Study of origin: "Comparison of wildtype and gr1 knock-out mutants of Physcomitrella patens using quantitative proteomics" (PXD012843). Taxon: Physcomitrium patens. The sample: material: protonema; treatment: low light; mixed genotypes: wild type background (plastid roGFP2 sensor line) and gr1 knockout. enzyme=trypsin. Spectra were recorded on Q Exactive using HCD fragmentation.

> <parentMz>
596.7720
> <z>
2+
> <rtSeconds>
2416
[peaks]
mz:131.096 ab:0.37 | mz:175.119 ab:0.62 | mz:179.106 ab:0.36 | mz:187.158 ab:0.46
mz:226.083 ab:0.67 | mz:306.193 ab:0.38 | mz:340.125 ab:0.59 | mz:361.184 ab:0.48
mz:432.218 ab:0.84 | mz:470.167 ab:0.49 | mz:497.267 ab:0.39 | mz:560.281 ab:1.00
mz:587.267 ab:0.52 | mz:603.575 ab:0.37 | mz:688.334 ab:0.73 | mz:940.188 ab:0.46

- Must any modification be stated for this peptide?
  None.

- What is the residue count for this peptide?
  Peptide length = 10 residues.

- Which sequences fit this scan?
  ENNFQQAGER - secure, 99%

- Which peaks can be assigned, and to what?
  {"560.281": "y5", "432.218": "y4", "688.334": "y6", "226.083": "b2-H2O", "175.119": "y1", "340.125": "b3-H2O", "361.184": "y3"}

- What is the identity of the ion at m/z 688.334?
  The ion y6 gives the peak at m/z 688.334; it corresponds to the last 6 residues (QQAGER), charge 1+.

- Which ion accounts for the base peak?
  m/z 560.281 corresponds to y5, i.e. the last 5 residues (QAGER), charge 1+.